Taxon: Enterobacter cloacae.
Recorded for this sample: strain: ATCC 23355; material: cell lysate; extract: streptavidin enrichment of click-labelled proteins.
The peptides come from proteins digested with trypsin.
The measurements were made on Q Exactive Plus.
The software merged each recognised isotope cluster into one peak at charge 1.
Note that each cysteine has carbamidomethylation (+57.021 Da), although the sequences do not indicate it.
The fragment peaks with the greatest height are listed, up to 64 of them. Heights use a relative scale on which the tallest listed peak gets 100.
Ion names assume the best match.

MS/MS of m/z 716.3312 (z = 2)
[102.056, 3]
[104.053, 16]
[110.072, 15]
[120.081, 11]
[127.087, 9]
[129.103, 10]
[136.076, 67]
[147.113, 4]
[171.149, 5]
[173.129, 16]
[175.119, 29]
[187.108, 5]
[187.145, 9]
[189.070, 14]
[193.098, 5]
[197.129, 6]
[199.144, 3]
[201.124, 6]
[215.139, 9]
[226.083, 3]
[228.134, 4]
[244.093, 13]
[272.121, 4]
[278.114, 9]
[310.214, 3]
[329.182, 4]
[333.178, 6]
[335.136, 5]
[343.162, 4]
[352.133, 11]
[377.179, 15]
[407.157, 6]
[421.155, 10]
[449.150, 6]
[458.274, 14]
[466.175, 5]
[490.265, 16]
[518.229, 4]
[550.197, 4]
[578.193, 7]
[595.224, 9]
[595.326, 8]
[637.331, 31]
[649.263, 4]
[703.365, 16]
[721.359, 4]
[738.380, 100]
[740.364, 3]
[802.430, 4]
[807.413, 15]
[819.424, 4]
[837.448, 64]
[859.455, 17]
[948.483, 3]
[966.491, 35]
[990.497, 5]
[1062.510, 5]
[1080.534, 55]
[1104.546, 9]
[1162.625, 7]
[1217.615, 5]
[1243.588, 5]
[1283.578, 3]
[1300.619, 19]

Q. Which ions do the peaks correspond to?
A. 175.119 is y(1) +R, 377.179 is y(3) +SD, 490.265 is y(4) +L, 637.331 is y(5) +F, 738.380 is y(6) +T, 837.448 is y(7) +V, 966.491 is y(8) +E, 1080.534 is y(9) +N, 1243.588 is y(10) +Y, 1300.619 is y(11) +G, 189.070 is b(2) +MG, 352.133 is b(3) +Y, 466.175 is b(4) +N, 595.224 is b(5) +E, 721.359 is y(6)-NH3, 948.483 is y(8)-H2O, 449.150 is b(4)-NH3, 578.193 is b(5)-NH3, 173.129 is internal VT-CO, 201.124 is internal VT, 226.083 is internal NE-H2O, 244.093 is internal NE, 278.114 is internal YN, 335.136 is internal GYN, 343.162 is internal NEV, 407.157 is internal YNE, 102.056 is immonium E, 104.053 is immonium M, 120.081 is immonium F, 136.076 is immonium Y

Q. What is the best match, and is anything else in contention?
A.
- MGYNEVTFLSDR - 99%

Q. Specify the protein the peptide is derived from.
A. Hydrogenase 3 large subunit (hycE, C8ZL21), residues 228 to 239 (other genes whose proteins hold it: 4).

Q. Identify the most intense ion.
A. The signal at m/z 738.380 is annotated y(6): the last 6 residues (TFLSDR), charge 1+.

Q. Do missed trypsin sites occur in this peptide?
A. No missed cleavages.

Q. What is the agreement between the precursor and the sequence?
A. The computed m/z is 716.3323; the error is therefore -1.5 ppm.